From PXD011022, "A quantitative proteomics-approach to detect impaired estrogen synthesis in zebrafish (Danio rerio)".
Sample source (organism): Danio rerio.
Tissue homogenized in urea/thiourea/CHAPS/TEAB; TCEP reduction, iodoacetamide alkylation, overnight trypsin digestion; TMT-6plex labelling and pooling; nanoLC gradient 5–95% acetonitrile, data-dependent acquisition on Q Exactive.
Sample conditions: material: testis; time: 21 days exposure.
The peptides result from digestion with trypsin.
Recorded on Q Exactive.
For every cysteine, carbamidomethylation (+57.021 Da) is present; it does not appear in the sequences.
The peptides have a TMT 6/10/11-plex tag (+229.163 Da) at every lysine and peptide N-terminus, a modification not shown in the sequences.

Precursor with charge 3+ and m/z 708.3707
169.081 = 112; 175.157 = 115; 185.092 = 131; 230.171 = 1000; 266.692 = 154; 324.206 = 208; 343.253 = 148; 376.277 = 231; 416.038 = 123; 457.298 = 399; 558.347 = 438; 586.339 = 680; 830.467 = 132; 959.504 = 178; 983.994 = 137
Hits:
  LNEPFEETTADDRK (confidence 0.99)
Modified residues: only the fixed ones; Share of listed intensity explained: 85%; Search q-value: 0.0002; Protein: Fatty acid binding protein 11a (fabp4a, Q66I80); Residues: 68-81; Species: Danio rerio; Order not fixed by the main ion series: P4-F5, E7-D11
Interpreted peaks: 376.277: y1 +K, 266.692: y2++ +R, 324.206: y3++ +D, 343.253: b1 +L, 457.298: b2 +N, 586.339: b3 +E, 830.467: b5 +PF, 959.504: b6 +E, 558.347: a3, 230.171: whole tag